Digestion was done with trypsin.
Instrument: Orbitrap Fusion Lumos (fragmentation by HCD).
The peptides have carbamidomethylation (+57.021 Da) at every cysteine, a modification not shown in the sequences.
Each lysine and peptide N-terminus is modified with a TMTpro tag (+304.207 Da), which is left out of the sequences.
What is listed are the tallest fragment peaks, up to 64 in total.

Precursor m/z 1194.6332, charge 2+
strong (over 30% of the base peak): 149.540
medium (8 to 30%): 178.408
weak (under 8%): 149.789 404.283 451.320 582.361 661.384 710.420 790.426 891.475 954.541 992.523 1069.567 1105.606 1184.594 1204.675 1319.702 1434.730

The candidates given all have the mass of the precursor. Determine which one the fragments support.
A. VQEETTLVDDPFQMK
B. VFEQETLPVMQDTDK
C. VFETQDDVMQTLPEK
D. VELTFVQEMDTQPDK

A

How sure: 99%
Assigned peaks:
y1 451.320
y2 582.361
y3 710.420
y5 954.541
y6 1069.567
y7 1184.594
b1 404.283
b3 661.384
b4 790.426
b5 891.475
b6 992.523
b7 1105.606
b8 1204.675
b9 1319.702
b10 1434.730